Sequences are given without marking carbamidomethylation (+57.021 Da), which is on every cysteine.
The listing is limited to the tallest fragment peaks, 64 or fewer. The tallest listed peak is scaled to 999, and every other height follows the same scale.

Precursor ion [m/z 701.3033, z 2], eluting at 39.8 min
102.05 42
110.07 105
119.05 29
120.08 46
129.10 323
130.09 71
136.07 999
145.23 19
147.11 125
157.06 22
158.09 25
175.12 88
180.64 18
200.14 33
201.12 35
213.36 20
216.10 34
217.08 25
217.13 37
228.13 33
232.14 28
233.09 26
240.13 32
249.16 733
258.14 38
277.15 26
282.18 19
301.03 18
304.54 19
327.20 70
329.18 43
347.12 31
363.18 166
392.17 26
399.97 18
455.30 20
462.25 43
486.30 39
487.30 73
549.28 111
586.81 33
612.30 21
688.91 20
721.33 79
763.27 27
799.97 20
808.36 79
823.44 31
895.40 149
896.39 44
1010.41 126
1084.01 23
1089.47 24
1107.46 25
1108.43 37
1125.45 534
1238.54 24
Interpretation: YIDDSSGDSVSEK
P(correct): 99%
Molecular formula: C57H88N14O27
Intensity explained: 76%
Organism: Mytilus edulis
Precursor neutral mass: 1400.592 Da
Order taken from the database: G7-D8, S11-E12
Explained peaks:
mz,ion
136.07,imm. Y
249.16,a2
1125.45,y11
129.10,y1-H2O
363.18,y3
895.40,y9
1010.41,y10
147.11,y1
549.28,y5
721.33,y7
808.36,y8
130.09,y1-NH3
462.25,y4
102.05,imm. E
258.14,y2-H2O
1108.43,b11-H2O
347.12,int(DSSG)
277.15,b2
392.17,b3
1107.46,y11-H2O
217.08,int(SE)
1238.54,y12

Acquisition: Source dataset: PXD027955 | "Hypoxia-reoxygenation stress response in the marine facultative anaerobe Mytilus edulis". Sampled organism(s): Mytilus edulis. The sample: material: digestive gland mitochondria; extract: phosphoprotein enrichment; treatment: hypoxia-reoxygenation (10 min anoxia, 15 min reoxygenation). Enzyme: trypsin. The instrument used was Q Exactive.